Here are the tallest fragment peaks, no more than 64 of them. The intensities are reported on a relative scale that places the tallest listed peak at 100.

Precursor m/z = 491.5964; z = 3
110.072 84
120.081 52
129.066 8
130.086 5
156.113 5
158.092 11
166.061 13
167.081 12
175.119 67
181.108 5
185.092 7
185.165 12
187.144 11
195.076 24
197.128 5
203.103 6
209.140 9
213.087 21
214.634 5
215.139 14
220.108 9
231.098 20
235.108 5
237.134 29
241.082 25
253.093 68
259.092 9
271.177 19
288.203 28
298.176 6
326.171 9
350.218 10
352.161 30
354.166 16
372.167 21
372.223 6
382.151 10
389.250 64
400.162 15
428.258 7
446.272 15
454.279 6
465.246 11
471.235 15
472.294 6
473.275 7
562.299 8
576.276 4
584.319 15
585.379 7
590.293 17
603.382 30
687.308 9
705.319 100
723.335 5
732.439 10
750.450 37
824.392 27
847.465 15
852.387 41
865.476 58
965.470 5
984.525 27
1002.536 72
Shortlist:
  EEIVHDFLTTLR (prob. 99%)
Modified residues: none
Molecular formula: C66H105N17O21
Calculated monoisotopic mass: 1471.7671 Da
Bond coverage: 8 of 11
Observed mass: 1471.767 Da
Residues whose order the peaks leave open: I3-V4, L8-T9
Identified fragments:
110.07: imm H
120.08: imm F
158.09: y1-NH3
175.12: y1
185.09: internal-TT-H2O
187.14: internal-LT-CO
197.13: internal-LT-H2O
203.10: internal-TT
209.14: internal-VH-CO
215.14: internal-LT
231.10: a2
237.13: internal-VH
241.08: b2-H2O
253.09: internal-HD
259.09: b2
271.18: y2-NH3
288.20: y2
350.22: internal-IVH
352.16: internal-VHD
354.17: b3-H2O
372.22: y3-NH3
389.25: y3
400.16: internal-HDF
465.25: internal-IVHD
473.28: y4-NH3
590.29: b5-H2O
603.38: y5
705.32: b6-H2O
723.34: b6
732.44: y6-H2O
750.45: y6
847.47: y7-H2O
852.39: b7-H2O
865.48: y7
965.47: b8-H2O
984.53: y8-H2O
1002.54: y8

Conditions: Species listed for the study: Spodoptera frugiperda and Trichoplusia ni. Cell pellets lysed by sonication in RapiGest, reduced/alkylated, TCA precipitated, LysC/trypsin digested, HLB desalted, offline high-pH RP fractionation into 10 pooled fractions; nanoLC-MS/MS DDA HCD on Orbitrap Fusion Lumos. Recorded for this sample: strain: Sf21; material: cells; extract: tryptic peptides, high pH reversed-phase prefractionated; method: MaxQuant Andromeda peak list, HCD FTMS. Peptides were produced with trypsin as the protease. Multiply charged fragments may be listed at their singly charged m/z, since the data were charge-deconvoluted.